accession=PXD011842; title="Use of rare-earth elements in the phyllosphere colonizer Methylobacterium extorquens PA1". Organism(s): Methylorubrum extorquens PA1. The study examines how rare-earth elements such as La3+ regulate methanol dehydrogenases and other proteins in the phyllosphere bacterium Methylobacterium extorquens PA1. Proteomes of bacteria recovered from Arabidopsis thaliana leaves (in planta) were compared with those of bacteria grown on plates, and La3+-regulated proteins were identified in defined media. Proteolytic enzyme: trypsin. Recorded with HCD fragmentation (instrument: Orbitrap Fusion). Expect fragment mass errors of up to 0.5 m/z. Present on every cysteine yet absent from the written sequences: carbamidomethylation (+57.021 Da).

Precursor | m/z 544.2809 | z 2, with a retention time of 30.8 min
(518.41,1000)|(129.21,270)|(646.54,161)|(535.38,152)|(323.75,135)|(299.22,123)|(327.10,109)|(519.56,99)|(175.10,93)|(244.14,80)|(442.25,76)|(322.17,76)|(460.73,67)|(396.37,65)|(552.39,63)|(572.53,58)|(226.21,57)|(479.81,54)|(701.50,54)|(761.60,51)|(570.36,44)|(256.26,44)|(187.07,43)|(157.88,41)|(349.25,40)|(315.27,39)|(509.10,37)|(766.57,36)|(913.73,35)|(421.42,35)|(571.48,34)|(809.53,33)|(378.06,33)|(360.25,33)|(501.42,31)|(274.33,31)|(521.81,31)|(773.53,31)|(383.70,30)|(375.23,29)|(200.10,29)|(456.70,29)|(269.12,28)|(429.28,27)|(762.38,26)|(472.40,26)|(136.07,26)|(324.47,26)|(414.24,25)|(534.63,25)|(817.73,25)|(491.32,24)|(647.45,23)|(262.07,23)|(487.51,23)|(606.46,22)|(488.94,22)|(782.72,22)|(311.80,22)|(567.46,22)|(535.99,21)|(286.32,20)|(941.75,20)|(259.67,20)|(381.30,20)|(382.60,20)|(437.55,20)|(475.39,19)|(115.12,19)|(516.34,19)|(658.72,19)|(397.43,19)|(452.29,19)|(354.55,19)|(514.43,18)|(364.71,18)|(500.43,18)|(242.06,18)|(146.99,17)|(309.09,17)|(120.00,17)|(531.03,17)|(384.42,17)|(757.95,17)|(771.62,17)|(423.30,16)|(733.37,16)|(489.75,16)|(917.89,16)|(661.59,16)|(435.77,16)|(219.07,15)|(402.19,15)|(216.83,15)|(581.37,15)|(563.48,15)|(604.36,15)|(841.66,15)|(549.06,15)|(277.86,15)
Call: (pyro)-QGSADKPVFR
Confidence: 99%
Formula: C48H74N14O15
Intensity explained: 50%
Backbone bonds with an ion: 7 of 9
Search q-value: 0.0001
Residues the ladder does not order: Q1-S3
Peaks accounted for:
| m/z | ion |
|---|---|
| 175.10 | y1 |
| 256.26 | b3 |
| 299.22 | a4 |
| 322.17 | y2 |
| 323.75 | y5++ |
| 327.10 | b4 |
| 421.42 | y3 |
| 442.25 | b5 |
| 501.42 | y4-NH3 |
| 518.41 | y4 |
| 519.56 | y4 isotope |
| 535.38 | prec-H2O++ |
| 552.39 | b6-H2O |
| 570.36 | b6 |
| 646.54 | y5 |
| 647.45 | y5 isotope |
| 761.60 | y6 |
| 766.57 | b8 |